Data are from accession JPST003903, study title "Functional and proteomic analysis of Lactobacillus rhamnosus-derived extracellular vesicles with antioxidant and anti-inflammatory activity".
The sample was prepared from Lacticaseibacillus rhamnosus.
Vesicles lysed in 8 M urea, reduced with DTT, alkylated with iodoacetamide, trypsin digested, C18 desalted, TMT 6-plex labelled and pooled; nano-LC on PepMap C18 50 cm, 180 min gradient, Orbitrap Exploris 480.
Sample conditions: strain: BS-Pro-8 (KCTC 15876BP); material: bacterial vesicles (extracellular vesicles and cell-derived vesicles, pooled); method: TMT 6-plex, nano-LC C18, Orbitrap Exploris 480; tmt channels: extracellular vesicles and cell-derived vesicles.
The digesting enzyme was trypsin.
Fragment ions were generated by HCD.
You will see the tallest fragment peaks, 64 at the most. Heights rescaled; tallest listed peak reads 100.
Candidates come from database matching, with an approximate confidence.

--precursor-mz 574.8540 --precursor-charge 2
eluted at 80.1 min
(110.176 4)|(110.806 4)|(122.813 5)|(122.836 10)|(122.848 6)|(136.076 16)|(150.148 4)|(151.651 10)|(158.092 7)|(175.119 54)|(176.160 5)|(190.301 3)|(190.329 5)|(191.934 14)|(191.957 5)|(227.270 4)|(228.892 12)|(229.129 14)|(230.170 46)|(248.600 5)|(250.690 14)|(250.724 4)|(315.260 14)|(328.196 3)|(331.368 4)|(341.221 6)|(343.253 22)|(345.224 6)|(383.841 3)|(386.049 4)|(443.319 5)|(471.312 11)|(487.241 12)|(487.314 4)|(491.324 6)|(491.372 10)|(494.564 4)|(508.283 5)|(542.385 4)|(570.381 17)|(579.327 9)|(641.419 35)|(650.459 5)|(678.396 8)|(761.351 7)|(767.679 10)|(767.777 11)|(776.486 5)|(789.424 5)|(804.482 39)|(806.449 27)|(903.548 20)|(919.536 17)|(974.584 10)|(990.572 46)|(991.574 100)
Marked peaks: y1 = 175.119; tag ion = 230.170; b5 = 804.482; b4 = 641.419; y7 = 806.449; b1 = 343.253; b6 = 903.548; b3 = 570.381; imm(Y) = 136.076; a1 = 315.260; y2-NH3 = 229.129; b2 = 471.312; b7 = 974.584; y5 = 579.327; y6 = 678.396; y1-NH3 = 158.092; y3 = 345.224; y4 = 508.283; y7-NH3 = 789.424; a5 = 776.486; a2 = 443.319; a3 = 542.385; y3-NH3 = 328.196
Sequence: (+229.16)-LQVAYVAR
How sure: 99%
Formula: C50[13C]4H90N13[15N]O13 | Calculated mass: 1147.6916 Da | Explained intensity: 51% | Cleavages seen: 7 of 7 | Protein's organism: Lacticaseibacillus rhamnosus